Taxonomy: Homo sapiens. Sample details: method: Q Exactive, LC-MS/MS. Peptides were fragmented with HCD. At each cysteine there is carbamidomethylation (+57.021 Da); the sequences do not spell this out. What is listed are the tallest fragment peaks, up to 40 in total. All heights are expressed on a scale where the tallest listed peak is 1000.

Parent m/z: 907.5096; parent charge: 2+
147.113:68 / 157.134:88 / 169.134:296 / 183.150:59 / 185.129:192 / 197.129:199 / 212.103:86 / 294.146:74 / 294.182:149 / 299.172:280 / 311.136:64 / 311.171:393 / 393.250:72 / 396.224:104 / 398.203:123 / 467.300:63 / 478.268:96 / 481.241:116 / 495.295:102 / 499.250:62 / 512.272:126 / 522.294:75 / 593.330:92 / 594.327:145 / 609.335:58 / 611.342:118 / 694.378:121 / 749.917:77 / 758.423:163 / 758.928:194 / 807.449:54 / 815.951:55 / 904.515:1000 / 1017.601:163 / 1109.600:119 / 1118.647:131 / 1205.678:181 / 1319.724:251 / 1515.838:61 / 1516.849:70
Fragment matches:
* 147.113 = y1
* 294.182 = y2
* 393.250 = y3
* 522.294 = y4
* 593.330 = y5
* 694.378 = y6
* 904.515 = y8
* 1017.601 = y9
* 1118.647 = y10
* 1205.678 = y11
* 1319.724 = y12
* 1515.838 = y14
* 758.423 = y14^2
* 185.129 = b2
* 299.172 = b3
* 396.224 = b4
* 495.295 = b5
* 609.335 = b6
* 749.917 = y14-NH3^2
* 478.268 = b5-NH3
* 157.134 = a2
* 467.300 = a5
* 169.134 = PV-CO internal
* 197.129 = PV internal
* 212.103 = NP internal
* 311.171 = NPV internal
* 398.203 = PVNS internal
* 499.250 = PVNST internal
* 512.272 = PITAE internal
* 611.342 = PITAEV internal
* 758.928 = y14^2 isotope
* 1516.849 = y14 isotope
Call: IANPVNSTIPITAEVFK (confidence 99%)
PTMs: none; Formula: C83H136N20O25; Mass error: +3.4 ppm; Intensity explained: 88%; Backbone bonds with an ion: 14 of 16; Observed mass: 1813.005 Da